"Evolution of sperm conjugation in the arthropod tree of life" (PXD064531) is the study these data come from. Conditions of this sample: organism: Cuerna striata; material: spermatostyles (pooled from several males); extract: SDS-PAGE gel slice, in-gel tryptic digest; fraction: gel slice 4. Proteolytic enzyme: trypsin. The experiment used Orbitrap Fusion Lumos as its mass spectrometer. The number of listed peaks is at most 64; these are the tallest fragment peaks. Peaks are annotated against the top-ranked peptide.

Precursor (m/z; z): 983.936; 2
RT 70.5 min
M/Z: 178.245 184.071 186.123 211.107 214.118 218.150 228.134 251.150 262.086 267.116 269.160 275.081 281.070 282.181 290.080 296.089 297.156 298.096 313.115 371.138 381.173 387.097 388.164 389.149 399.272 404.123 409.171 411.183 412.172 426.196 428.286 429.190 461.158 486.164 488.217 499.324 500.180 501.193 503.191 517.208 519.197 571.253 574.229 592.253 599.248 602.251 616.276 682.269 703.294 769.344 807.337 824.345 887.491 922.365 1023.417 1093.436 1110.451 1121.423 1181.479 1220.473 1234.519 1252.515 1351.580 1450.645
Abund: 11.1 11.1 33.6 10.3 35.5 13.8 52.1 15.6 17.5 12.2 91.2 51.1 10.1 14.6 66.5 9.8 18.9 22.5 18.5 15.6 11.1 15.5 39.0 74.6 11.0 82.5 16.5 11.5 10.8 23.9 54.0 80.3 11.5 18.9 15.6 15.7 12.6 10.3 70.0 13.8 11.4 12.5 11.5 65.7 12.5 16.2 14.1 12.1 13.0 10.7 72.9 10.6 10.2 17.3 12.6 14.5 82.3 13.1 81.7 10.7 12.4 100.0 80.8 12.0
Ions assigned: 1252.515 y11; 269.160 y2; 404.123 int(NC(+57.02)E); 1110.451 y9; 1181.479 y10; 1351.580 y12; 429.190 y3; 389.149 int(C(+57.02)EV); 807.337 y6; 503.191 int(NC(+57.02)EV); 290.080 int(C(+57.02)E); 592.253 y4; 228.134 b2; 275.081 int(NC(+57.02)); 388.164 b3; 298.096 int(C(+57.02)H); 262.086 int(C(+57.02)E-28); 922.365 y7; 251.150 y2-18; 371.138 b3-17; 488.217 int(C(+57.02)EVV); 1093.436 y9-17; 616.276 b5; 517.208 b4; 703.294 y5-17; 1023.417 y8; 500.180 b4-17; 599.248 b5-17; 1234.519 y11-18; 1450.645 y13; 461.158 int(YC(+57.02)H); 769.344 b7-17; 211.107 b2-17
Candidate sequences: {"INC(+57.02)EVVAASTDSQYC(+57.02)HL": "99%"}
Elemental formula: C81H127N23O30S2 | Intensity explained: 73% | Backbone bonds with an ion: 13 of 16 | Observed mass: 1965.857 Da | Specificity: one end was not made by the enzyme | Order not shown by the fragments: I1-N2, S12-Q13, H16-L17